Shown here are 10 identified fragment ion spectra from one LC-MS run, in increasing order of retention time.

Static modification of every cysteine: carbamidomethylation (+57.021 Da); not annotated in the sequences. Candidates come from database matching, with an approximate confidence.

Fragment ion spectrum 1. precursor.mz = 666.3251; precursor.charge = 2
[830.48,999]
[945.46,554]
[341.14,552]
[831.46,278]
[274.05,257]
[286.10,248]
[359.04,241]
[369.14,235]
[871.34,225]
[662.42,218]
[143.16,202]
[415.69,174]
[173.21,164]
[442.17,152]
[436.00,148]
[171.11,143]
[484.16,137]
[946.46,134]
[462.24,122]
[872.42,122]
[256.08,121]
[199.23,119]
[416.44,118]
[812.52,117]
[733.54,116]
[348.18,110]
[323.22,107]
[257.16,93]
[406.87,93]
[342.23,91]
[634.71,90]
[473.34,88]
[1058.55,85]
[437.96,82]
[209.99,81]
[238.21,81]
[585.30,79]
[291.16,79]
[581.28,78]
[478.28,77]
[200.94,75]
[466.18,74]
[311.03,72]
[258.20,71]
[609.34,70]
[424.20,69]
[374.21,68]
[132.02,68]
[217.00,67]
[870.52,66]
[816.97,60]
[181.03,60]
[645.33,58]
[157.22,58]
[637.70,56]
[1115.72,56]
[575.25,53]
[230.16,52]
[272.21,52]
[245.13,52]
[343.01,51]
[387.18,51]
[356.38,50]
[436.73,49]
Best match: ESGIDPASLNGSGK
Posterior probability: 99%
Precursor error: -0.6 ppm
Annotation:
[830.48,999] <y9>
[945.46,554] <y10>
[341.14,552] <?>
[831.46,278] <y9+i>
[274.05,257] <b3>
[286.10,248] <?>
[359.04,241] <?>
[369.14,235] <b4-H2O>
[871.34,225] <?>
[662.42,218] <y7>
[143.16,202] <?>
[415.69,174] <y9^2>
[173.21,164] <?>
[442.17,152] <?>
[436.00,148] <?>
[171.11,143] <?>
[484.16,137] <b5-H2O>
[946.46,134] <y10+i>
[462.24,122] <y5>
[872.42,122] <?>
[256.08,121] <b3-H2O>
[199.23,119] <b2-H2O>
[416.44,118] <?>
[812.52,117] <y9-H2O>
[733.54,116] <y8>
[348.18,110] <y4>
[323.22,107] <?>
[257.16,93] <?>
[406.87,93] <y9-H2O^2>
[342.23,91] <?>
[634.71,90] <?>
[473.34,88] <y10^2>
[1058.55,85] <y11>
[437.96,82] <?>
[209.99,81] <?>
[238.21,81] <?>
[585.30,79] <?>
[291.16,79] <y3>
[581.28,78] <b6-H2O>
[478.28,77] <?>
[200.94,75] <?>
[466.18,74] <?>
[311.03,72] <?>
[258.20,71] <?>
[609.34,70] <?>
[424.20,69] <?>
[374.21,68] <?>
[132.02,68] <?>
[217.00,67] <b2>
[870.52,66] <b9>
[816.97,60] <?>
[181.03,60] <?>
[645.33,58] <y7-NH3>
[157.22,58] <?>
[637.70,56] <?>
[1115.72,56] <y12>
[575.25,53] <y6>
[230.16,52] <?>
[272.21,52] <?>
[245.13,52] <?>
[343.01,51] <?>
[387.18,51] <b4>
[356.38,50] <?>
[436.73,49] <?>

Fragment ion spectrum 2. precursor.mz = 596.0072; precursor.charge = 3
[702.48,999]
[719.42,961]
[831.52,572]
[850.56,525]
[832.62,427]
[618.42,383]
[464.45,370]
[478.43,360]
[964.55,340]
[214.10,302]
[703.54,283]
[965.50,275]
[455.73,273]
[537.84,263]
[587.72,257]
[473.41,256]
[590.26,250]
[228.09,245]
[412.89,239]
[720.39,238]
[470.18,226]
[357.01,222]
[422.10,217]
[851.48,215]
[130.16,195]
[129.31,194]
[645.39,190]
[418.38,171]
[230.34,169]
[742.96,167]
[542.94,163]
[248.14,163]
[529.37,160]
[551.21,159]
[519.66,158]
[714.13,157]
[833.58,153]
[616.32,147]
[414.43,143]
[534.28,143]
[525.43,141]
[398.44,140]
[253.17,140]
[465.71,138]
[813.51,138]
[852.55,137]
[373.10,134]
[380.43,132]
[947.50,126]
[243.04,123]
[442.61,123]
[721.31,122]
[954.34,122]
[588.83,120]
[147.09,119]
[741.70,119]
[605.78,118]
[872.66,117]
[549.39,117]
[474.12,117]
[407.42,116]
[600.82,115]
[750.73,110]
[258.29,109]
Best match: LRKVDETLEGGAVGLTK
Posterior probability: 99%
Precursor error: +0.1 ppm | Protein's organism: Methylorubrum extorquens
Annotation:
[702.48,999] <y8>
[719.42,961] <?>
[831.52,572] <y9>
[850.56,525] <?>
[832.62,427] <?>
[618.42,383] <?>
[464.45,370] <?>
[478.43,360] <b8^2>
[964.55,340] <?>
[214.10,302] <?>
[703.54,283] <y8+i>
[965.50,275] <?>
[455.73,273] <?>
[537.84,263] <?>
[587.72,257] <?>
[473.41,256] <?>
[590.26,250] <precursor-H2O^3>
[228.09,245] <?>
[412.89,239] <?>
[720.39,238] <?>
[470.18,226] <?>
[357.01,222] <?>
[422.10,217] <?>
[851.48,215] <?>
[130.16,195] <?>
[129.31,194] <?>
[645.39,190] <y7 or y13^2>
[418.38,171] <y4>
[230.34,169] <?>
[742.96,167] <?>
[542.94,163] <b9^2>
[248.14,163] <y2>
[529.37,160] <?>
[551.21,159] <?>
[519.66,158] <?>
[714.13,157] <?>
[833.58,153] <?>
[616.32,147] <?>
[414.43,143] <?>
[534.28,143] <?>
[525.43,141] <?>
[398.44,140] <b3>
[253.17,140] <b2-NH3>
[465.71,138] <?>
[813.51,138] <?>
[852.55,137] <?>
[373.10,134] <?>
[380.43,132] <?>
[947.50,126] <?>
[243.04,123] <?>
[442.61,123] <?>
[721.31,122] <?>
[954.34,122] <?>
[588.83,120] <?>
[147.09,119] <y1>
[741.70,119] <?>
[605.78,118] <?>
[872.66,117] <?>
[549.39,117] <?>
[474.12,117] <?>
[407.42,116] <?>
[600.82,115] <?>
[750.73,110] <?>
[258.29,109] <?>

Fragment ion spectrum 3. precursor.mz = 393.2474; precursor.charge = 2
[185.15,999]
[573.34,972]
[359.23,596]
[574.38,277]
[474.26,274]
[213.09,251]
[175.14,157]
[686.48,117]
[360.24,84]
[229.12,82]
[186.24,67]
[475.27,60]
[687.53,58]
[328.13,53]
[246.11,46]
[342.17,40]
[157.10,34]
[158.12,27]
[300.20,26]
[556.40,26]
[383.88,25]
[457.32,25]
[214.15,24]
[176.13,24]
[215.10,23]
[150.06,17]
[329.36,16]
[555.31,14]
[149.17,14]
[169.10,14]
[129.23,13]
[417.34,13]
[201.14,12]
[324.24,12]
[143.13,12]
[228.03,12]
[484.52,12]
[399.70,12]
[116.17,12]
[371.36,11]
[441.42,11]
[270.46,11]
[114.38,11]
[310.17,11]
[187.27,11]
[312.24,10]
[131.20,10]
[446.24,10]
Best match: VIVDLAR
Posterior probability: 99%
Precursor error: -0.6 ppm
Annotation:
[185.15,999] <a2>
[573.34,972] <y5>
[359.23,596] <y3>
[574.38,277] <y5+i>
[474.26,274] <y4>
[213.09,251] <b2>
[175.14,157] <y1>
[686.48,117] <y6>
[360.24,84] <y3+i>
[229.12,82] <y2-NH3>
[186.24,67] <?>
[475.27,60] <y4+i>
[687.53,58] <y6+i>
[328.13,53] <?>
[246.11,46] <y2>
[342.17,40] <y3-NH3>
[157.10,34] <y1-H2O>
[158.12,27] <?>
[300.20,26] <?>
[556.40,26] <y5-NH3>
[383.88,25] <?>
[457.32,25] <y4-NH3>
[214.15,24] <?>
[176.13,24] <?>
[215.10,23] <?>
[150.06,17] <?>
[329.36,16] <?>
[555.31,14] <?>
[149.17,14] <?>
[169.10,14] <?>
[129.23,13] <?>
[417.34,13] <?>
[201.14,12] <?>
[324.24,12] <?>
[143.13,12] <?>
[228.03,12] <?>
[484.52,12] <?>
[399.70,12] <?>
[116.17,12] <?>
[371.36,11] <?>
[441.42,11] <?>
[270.46,11] <?>
[114.38,11] <?>
[310.17,11] <?>
[187.27,11] <?>
[312.24,10] <?>
[131.20,10] <?>
[446.24,10] <?>

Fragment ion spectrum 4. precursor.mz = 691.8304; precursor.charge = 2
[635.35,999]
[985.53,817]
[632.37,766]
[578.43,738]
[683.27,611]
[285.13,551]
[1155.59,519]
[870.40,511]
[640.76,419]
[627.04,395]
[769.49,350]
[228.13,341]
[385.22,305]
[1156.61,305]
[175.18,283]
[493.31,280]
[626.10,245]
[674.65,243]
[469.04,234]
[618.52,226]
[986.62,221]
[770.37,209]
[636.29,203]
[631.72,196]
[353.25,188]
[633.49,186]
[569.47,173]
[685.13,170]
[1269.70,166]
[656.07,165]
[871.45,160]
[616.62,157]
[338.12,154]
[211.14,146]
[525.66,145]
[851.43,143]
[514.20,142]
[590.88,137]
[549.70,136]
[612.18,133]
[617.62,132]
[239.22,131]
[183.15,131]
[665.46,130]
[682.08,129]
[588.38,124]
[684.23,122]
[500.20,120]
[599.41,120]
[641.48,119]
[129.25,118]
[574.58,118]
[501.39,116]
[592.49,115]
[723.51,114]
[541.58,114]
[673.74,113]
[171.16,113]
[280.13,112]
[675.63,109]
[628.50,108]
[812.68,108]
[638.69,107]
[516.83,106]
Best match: INGLDTHYMYR
Posterior probability: 99%
Precursor error: +1.0 ppm | Protein's organism: Methylorubrum extorquens
Annotation:
[635.35,999] <y10^2>
[985.53,817] <y7>
[632.37,766] <y4>
[578.43,738] <y9^2>
[683.27,611] <precursor-H2O^2>
[285.13,551] <b3>
[1155.59,519] <y9>
[870.40,511] <y6>
[640.76,419] <?>
[627.04,395] <?>
[769.49,350] <y5>
[228.13,341] <b2>
[385.22,305] <y5^2>
[1156.61,305] <y9+i>
[175.18,283] <y1>
[493.31,280] <y7^2>
[626.10,245] <?>
[674.65,243] <?>
[469.04,234] <y3>
[618.52,226] <?>
[986.62,221] <y7+i>
[770.37,209] <y5+i>
[636.29,203] <?>
[631.72,196] <?>
[353.25,188] <?>
[633.49,186] <y4+i>
[569.47,173] <?>
[685.13,170] <?>
[1269.70,166] <y10>
[656.07,165] <?>
[871.45,160] <y6+i>
[616.62,157] <?>
[338.12,154] <y2>
[211.14,146] <b2-NH3>
[525.66,145] <?>
[851.43,143] <?>
[514.20,142] <?>
[590.88,137] <?>
[549.70,136] <?>
[612.18,133] <?>
[617.62,132] <?>
[239.22,131] <?>
[183.15,131] <?>
[665.46,130] <?>
[682.08,129] <?>
[588.38,124] <?>
[684.23,122] <?>
[500.20,120] <?>
[599.41,120] <?>
[641.48,119] <?>
[129.25,118] <?>
[574.58,118] <?>
[501.39,116] <?>
[592.49,115] <?>
[723.51,114] <?>
[541.58,114] <?>
[673.74,113] <?>
[171.16,113] <?>
[280.13,112] <?>
[675.63,109] <?>
[628.50,108] <?>
[812.68,108] <?>
[638.69,107] <?>
[516.83,106] <?>

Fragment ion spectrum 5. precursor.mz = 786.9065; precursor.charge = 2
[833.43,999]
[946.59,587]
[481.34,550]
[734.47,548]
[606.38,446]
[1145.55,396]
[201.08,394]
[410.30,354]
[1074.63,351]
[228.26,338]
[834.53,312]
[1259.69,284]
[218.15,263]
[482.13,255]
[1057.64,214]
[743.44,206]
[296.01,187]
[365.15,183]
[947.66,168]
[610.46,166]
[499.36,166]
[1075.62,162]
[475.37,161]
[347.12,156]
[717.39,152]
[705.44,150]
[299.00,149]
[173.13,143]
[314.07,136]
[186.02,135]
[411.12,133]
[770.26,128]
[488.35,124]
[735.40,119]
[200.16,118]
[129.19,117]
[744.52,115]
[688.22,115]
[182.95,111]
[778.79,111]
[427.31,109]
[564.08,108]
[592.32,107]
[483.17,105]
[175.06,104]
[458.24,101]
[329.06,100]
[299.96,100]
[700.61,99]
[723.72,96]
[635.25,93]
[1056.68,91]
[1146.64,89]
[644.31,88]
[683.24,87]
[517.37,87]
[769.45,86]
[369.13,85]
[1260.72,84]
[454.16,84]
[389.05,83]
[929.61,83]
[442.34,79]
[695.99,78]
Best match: EALNAQIVQMQEAK
Posterior probability: 99%
Precursor error: +0.4 ppm | Protein's organism: Methylorubrum extorquens
Annotation:
[833.43,999] <y7>
[946.59,587] <y8>
[481.34,550] <b5-H2O>
[734.47,548] <y6>
[606.38,446] <y5>
[1145.55,396] <y10>
[201.08,394] <b2>
[410.30,354] <b4-H2O>
[1074.63,351] <y9>
[228.26,338] <?>
[834.53,312] <y7+i>
[1259.69,284] <y11>
[218.15,263] <y2>
[482.13,255] <?>
[1057.64,214] <y9-NH3>
[743.44,206] <?>
[296.01,187] <?>
[365.15,183] <?>
[947.66,168] <y8+i>
[610.46,166] <b6-NH3>
[499.36,166] <b5>
[1075.62,162] <y9+i>
[475.37,161] <y4>
[347.12,156] <y3>
[717.39,152] <y6-NH3>
[705.44,150] <?>
[299.00,149] <?>
[173.13,143] <a2>
[314.07,136] <b3>
[186.02,135] <?>
[411.12,133] <?>
[770.26,128] <?>
[488.35,124] <?>
[735.40,119] <y6+i>
[200.16,118] <y2-H2O>
[129.19,117] <y1-H2O>
[744.52,115] <?>
[688.22,115] <?>
[182.95,111] <?>
[778.79,111] <?>
[427.31,109] <?>
[564.08,108] <?>
[592.32,107] <?>
[483.17,105] <?>
[175.06,104] <?>
[458.24,101] <y4-NH3>
[329.06,100] <?>
[299.96,100] <?>
[700.61,99] <?>
[723.72,96] <?>
[635.25,93] <?>
[1056.68,91] <y9-H2O>
[1146.64,89] <y10+i>
[644.31,88] <?>
[683.24,87] <?>
[517.37,87] <?>
[769.45,86] <?>
[369.13,85] <?>
[1260.72,84] <y11+i>
[454.16,84] <?>
[389.05,83] <?>
[929.61,83] <y8-NH3>
[442.34,79] <?>
[695.99,78] <?>

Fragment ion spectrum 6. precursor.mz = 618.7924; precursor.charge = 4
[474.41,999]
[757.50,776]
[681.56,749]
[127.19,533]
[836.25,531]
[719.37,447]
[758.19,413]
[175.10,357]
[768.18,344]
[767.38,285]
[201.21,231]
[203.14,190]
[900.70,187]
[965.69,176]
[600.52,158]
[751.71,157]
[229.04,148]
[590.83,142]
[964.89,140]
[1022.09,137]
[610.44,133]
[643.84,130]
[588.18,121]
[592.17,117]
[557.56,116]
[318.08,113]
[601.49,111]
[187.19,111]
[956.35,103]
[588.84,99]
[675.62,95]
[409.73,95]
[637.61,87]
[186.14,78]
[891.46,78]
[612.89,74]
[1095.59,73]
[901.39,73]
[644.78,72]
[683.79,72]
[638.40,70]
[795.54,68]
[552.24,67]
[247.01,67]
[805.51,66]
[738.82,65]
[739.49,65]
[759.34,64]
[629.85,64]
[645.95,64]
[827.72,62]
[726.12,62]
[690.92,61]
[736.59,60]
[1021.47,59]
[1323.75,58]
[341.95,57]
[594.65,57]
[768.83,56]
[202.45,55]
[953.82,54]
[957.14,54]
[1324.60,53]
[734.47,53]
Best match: AMDILEEHGSVDLDEREATWR
Posterior probability: 99%
Precursor error: +0.7 ppm
Annotation:
[474.41,999] <y7^2>
[757.50,776] <y19^3>
[681.56,749] <y17^3>
[127.19,533] <?>
[836.25,531] <y14^2>
[719.37,447] <y18^3>
[758.19,413] <?>
[175.10,357] <y1>
[768.18,344] <?>
[767.38,285] <y13^2>
[201.21,231] <?>
[203.14,190] <b2>
[900.70,187] <y15^2>
[965.69,176] <?>
[600.52,158] <?>
[751.71,157] <?>
[229.04,148] <?>
[590.83,142] <?>
[964.89,140] <y16^2>
[1022.09,137] <?>
[610.44,133] <?>
[643.84,130] <y16^3>
[588.18,121] <y9^2>
[592.17,117] <b11^2>
[557.56,116] <y14^3>
[318.08,113] <b3>
[601.49,111] <?>
[187.19,111] <?>
[956.35,103] <y16-H2O^2 or y16-NH3^2>
[588.84,99] <?>
[675.62,95] <?>
[409.73,95] <y6^2>
[637.61,87] <?>
[186.14,78] <?>
[891.46,78] <y15-H2O^2>
[612.89,74] <?>
[1095.59,73] <?>
[901.39,73] <?>
[644.78,72] <?>
[683.79,72] <?>
[638.40,70] <?>
[795.54,68] <?>
[552.24,67] <?>
[247.01,67] <?>
[805.51,66] <?>
[738.82,65] <y12^2>
[739.49,65] <?>
[759.34,64] <?>
[629.85,64] <?>
[645.95,64] <?>
[827.72,62] <?>
[726.12,62] <?>
[690.92,61] <?>
[736.59,60] <?>
[1021.47,59] <y17^2>
[1323.75,58] <?>
[341.95,57] <?>
[594.65,57] <?>
[768.83,56] <?>
[202.45,55] <?>
[953.82,54] <?>
[957.14,54] <?>
[1324.60,53] <?>
[734.47,53] <?>

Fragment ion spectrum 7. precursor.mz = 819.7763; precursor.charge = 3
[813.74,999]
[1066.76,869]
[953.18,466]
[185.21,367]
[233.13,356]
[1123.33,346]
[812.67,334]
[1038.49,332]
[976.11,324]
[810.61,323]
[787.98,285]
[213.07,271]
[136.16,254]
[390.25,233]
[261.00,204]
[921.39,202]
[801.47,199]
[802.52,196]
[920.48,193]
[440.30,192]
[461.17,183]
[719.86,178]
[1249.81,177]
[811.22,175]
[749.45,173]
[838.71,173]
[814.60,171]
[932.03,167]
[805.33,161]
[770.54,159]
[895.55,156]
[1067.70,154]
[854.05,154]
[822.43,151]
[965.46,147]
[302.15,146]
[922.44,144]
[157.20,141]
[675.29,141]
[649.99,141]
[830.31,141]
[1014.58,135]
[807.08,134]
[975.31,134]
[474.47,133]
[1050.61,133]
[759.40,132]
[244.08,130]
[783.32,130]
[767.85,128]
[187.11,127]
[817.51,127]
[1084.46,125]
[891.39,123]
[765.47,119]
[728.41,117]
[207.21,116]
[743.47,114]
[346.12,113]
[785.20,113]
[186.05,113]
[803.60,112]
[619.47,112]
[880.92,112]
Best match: LVIGGLDITQNCKEQLVNTVSR
Posterior probability: 90%
Precursor error: +0.6 ppm
Annotation:
[813.74,999] <precursor-H2O^3>
[1066.76,869] <y19^2>
[953.18,466] <y16^2>
[185.21,367] <a2>
[233.13,356] <?>
[1123.33,346] <y20^2>
[812.67,334] <?>
[1038.49,332] <y18^2>
[976.11,324] <?>
[810.61,323] <?>
[787.98,285] <?>
[213.07,271] <b2>
[136.16,254] <?>
[390.25,233] <?>
[261.00,204] <?>
[921.39,202] <?>
[801.47,199] <?>
[802.52,196] <?>
[920.48,193] <?>
[440.30,192] <b5>
[461.17,183] <?>
[719.86,178] <?>
[1249.81,177] <?>
[811.22,175] <?>
[749.45,173] <?>
[838.71,173] <y14^2>
[814.60,171] <?>
[932.03,167] <?>
[805.33,161] <?>
[770.54,159] <?>
[895.55,156] <y15^2>
[1067.70,154] <?>
[854.05,154] <?>
[822.43,151] <?>
[965.46,147] <?>
[302.15,146] <?>
[922.44,144] <?>
[157.20,141] <?>
[675.29,141] <y6>
[649.99,141] <?>
[830.31,141] <?>
[1014.58,135] <?>
[807.08,134] <?>
[975.31,134] <?>
[474.47,133] <?>
[1050.61,133] <?>
[759.40,132] <?>
[244.08,130] <y2-H2O>
[783.32,130] <?>
[767.85,128] <?>
[187.11,127] <?>
[817.51,127] <?>
[1084.46,125] <?>
[891.39,123] <?>
[765.47,119] <?>
[728.41,117] <?>
[207.21,116] <?>
[743.47,114] <?>
[346.12,113] <?>
[785.20,113] <?>
[186.05,113] <?>
[803.60,112] <?>
[619.47,112] <?>
[880.92,112] <?>

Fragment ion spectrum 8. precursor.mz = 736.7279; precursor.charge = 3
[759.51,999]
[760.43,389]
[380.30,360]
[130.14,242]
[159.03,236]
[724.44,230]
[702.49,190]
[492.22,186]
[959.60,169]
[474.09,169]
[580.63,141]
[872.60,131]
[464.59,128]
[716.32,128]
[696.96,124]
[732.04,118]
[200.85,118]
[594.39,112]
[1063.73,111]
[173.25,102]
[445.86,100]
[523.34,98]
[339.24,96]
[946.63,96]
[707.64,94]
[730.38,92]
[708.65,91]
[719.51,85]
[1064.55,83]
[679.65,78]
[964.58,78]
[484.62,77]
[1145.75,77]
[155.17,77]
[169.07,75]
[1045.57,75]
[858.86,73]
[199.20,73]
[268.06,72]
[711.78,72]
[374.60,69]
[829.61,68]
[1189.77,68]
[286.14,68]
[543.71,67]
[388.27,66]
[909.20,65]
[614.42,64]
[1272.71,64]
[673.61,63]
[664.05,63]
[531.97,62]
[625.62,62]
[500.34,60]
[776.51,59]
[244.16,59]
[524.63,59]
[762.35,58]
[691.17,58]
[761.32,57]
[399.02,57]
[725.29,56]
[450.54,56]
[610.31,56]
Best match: LSHLEPVSTVWSLPGISTER
Posterior probability: 99%
Precursor error: +1.5 ppm | Protein's organism: Methylorubrum extorquens
Annotation:
[759.51,999] <y7>
[760.43,389] <y7+i>
[380.30,360] <y7^2>
[130.14,242] <?>
[159.03,236] <imm(W)>
[724.44,230] <?>
[702.49,190] <?>
[492.22,186] <y4>
[959.60,169] <y9>
[474.09,169] <?>
[580.63,141] <b5>
[872.60,131] <y8>
[464.59,128] <?>
[716.32,128] <?>
[696.96,124] <?>
[732.04,118] <?>
[200.85,118] <?>
[594.39,112] <?>
[1063.73,111] <b10>
[173.25,102] <a2>
[445.86,100] <?>
[523.34,98] <b10-H2O^2>
[339.24,96] <b6^2>
[946.63,96] <b9-H2O>
[707.64,94] <?>
[730.38,92] <?>
[708.65,91] <?>
[719.51,85] <?>
[1064.55,83] <b10+i>
[679.65,78] <?>
[964.58,78] <b9>
[484.62,77] <?>
[1145.75,77] <y10>
[155.17,77] <?>
[169.07,75] <?>
[1045.57,75] <b10-H2O>
[858.86,73] <?>
[199.20,73] <?>
[268.06,72] <?>
[711.78,72] <?>
[374.60,69] <?>
[829.61,68] <?>
[1189.77,68] <?>
[286.14,68] <?>
[543.71,67] <?>
[388.27,66] <y3-NH3>
[909.20,65] <?>
[614.42,64] <?>
[1272.71,64] <?>
[673.61,63] <y12^2>
[664.05,63] <?>
[531.97,62] <?>
[625.62,62] <b11^2>
[500.34,60] <?>
[776.51,59] <b7>
[244.16,59] <?>
[524.63,59] <?>
[762.35,58] <?>
[691.17,58] <?>
[761.32,57] <?>
[399.02,57] <?>
[725.29,56] <?>
[450.54,56] <?>
[610.31,56] <?>

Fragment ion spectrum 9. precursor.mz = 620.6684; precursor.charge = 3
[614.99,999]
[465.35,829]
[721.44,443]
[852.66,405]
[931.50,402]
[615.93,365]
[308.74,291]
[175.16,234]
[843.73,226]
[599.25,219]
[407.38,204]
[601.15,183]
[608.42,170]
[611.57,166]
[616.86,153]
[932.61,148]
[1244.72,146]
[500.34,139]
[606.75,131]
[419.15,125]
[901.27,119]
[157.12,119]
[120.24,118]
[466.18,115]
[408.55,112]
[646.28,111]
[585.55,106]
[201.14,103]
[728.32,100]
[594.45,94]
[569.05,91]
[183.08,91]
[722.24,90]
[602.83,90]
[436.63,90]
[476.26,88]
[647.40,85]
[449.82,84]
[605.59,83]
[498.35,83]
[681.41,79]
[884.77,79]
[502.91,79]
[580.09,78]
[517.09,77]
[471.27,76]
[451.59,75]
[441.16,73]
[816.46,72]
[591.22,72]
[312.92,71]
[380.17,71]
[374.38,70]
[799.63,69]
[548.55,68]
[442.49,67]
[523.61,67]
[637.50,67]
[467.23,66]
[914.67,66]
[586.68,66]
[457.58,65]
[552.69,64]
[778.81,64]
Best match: RFDLNLGDIAEVWRR
Posterior probability: 99%
Precursor error: +1.7 ppm
Annotation:
[614.99,999] <precursor-H2O^3>
[465.35,829] <y7^2>
[721.44,443] <y12^2>
[852.66,405] <y14^2>
[931.50,402] <b8>
[615.93,365] <?>
[308.74,291] <y4^2>
[175.16,234] <y1>
[843.73,226] <b14^2 or y14-H2O^2>
[599.25,219] <?>
[407.38,204] <?>
[601.15,183] <?>
[608.42,170] <?>
[611.57,166] <?>
[616.86,153] <?>
[932.61,148] <b8+i>
[1244.72,146] <b11>
[500.34,139] <y3-NH3>
[606.75,131] <?>
[419.15,125] <b3>
[901.27,119] <?>
[157.12,119] <y1-H2O>
[120.24,118] <imm(F)>
[466.18,115] <?>
[408.55,112] <?>
[646.28,111] <b5>
[585.55,106] <?>
[201.14,103] <?>
[728.32,100] <?>
[594.45,94] <?>
[569.05,91] <y14^3>
[183.08,91] <?>
[722.24,90] <?>
[602.83,90] <?>
[436.63,90] <?>
[476.26,88] <?>
[647.40,85] <?>
[449.82,84] <?>
[605.59,83] <?>
[498.35,83] <?>
[681.41,79] <?>
[884.77,79] <?>
[502.91,79] <?>
[580.09,78] <?>
[517.09,77] <?>
[471.27,76] <?>
[451.59,75] <?>
[441.16,73] <?>
[816.46,72] <?>
[591.22,72] <?>
[312.92,71] <?>
[380.17,71] <b6^2>
[374.38,70] <?>
[799.63,69] <?>
[548.55,68] <?>
[442.49,67] <?>
[523.61,67] <?>
[637.50,67] <?>
[467.23,66] <?>
[914.67,66] <?>
[586.68,66] <?>
[457.58,65] <?>
[552.69,64] <?>
[778.81,64] <y13^2>

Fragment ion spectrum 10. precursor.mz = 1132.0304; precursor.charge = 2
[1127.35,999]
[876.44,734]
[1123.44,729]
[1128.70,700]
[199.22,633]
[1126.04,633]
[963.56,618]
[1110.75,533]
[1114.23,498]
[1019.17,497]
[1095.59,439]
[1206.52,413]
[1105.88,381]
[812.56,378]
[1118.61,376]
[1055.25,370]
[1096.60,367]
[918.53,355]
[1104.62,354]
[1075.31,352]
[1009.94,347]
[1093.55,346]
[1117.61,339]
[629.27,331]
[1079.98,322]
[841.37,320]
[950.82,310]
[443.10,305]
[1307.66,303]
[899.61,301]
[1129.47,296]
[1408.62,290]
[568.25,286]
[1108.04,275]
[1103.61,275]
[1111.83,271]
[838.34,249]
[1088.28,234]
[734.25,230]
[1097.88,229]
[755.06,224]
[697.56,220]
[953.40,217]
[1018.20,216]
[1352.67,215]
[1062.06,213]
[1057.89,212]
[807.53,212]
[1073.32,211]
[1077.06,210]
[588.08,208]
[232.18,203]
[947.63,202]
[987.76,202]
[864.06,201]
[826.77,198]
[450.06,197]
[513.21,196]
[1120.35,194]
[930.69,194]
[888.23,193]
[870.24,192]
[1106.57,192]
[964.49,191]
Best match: IIPDDDWTTGWSPTWM[Oxidation]LGR
Posterior probability: 99%
Precursor error: +2.1 ppm | Protein's organism: Methylorubrum extorquens
Annotation:
[1127.35,999] <?>
[876.44,734] <y7>
[1123.44,729] <?>
[1128.70,700] <?>
[199.22,633] <a2>
[1126.04,633] <?>
[963.56,618] <y8>
[1110.75,533] <?>
[1114.23,498] <?>
[1019.17,497] <y17^2>
[1095.59,439] <?>
[1206.52,413] <y10>
[1105.88,381] <?>
[812.56,378] <?>
[1118.61,376] <?>
[1055.25,370] <?>
[1096.60,367] <?>
[918.53,355] <?>
[1104.62,354] <?>
[1075.31,352] <?>
[1009.94,347] <?>
[1093.55,346] <?>
[1117.61,339] <?>
[629.27,331] <?>
[1079.98,322] <?>
[841.37,320] <?>
[950.82,310] <?>
[443.10,305] <?>
[1307.66,303] <y11>
[899.61,301] <?>
[1129.47,296] <?>
[1408.62,290] <y12>
[568.25,286] <?>
[1108.04,275] <?>
[1103.61,275] <?>
[1111.83,271] <?>
[838.34,249] <?>
[1088.28,234] <?>
[734.25,230] <?>
[1097.88,229] <?>
[755.06,224] <?>
[697.56,220] <?>
[953.40,217] <?>
[1018.20,216] <?>
[1352.67,215] <?>
[1062.06,213] <?>
[1057.89,212] <?>
[807.53,212] <?>
[1073.32,211] <?>
[1077.06,210] <?>
[588.08,208] <?>
[232.18,203] <y2>
[947.63,202] <?>
[987.76,202] <?>
[864.06,201] <?>
[826.77,198] <?>
[450.06,197] <?>
[513.21,196] <?>
[1120.35,194] <?>
[930.69,194] <?>
[888.23,193] <?>
[870.24,192] <?>
[1106.57,192] <?>
[964.49,191] <y8+i>

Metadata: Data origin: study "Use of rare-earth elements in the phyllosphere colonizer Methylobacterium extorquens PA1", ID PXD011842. This one is from Methylorubrum extorquens PA1. Sample details: strain: PA1; material: bacterial cells; setting: in planta (Arabidopsis thaliana phyllosphere). Digestion enzyme: trypsin. Instrument: Orbitrap Fusion; fragmentation: HCD. Fragments were measured at unit resolution, so match them within 0.5 m/z.